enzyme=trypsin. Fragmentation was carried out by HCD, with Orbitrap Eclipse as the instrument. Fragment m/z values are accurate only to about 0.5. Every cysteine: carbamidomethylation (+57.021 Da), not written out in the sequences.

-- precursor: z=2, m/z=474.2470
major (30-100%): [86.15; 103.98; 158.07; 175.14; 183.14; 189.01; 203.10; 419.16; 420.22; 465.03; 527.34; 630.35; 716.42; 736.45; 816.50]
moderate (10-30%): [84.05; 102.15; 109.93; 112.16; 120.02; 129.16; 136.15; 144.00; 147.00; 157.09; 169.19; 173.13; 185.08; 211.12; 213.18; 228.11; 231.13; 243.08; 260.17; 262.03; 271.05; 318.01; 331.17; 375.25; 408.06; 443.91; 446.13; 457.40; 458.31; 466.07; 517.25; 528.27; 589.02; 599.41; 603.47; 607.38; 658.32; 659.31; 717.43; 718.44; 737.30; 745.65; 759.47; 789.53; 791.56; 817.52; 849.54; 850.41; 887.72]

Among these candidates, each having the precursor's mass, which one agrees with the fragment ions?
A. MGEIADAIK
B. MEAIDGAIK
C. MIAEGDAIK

A, which is MGEIADAIK.

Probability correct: 99%
Assignments:
m/z 86.15: immonium L/I
m/z 147.00: y1
m/z 189.01: b2
m/z 243.08: y2-NH3
m/z 260.17: y2
m/z 318.01: b3
m/z 331.17: y3
m/z 446.13: y4
m/z 465.03: precursor-H2O++
m/z 517.25: y5
m/z 630.35: y6
m/z 759.47: y7
m/z 816.50: y8
m/z 817.52: y8 13C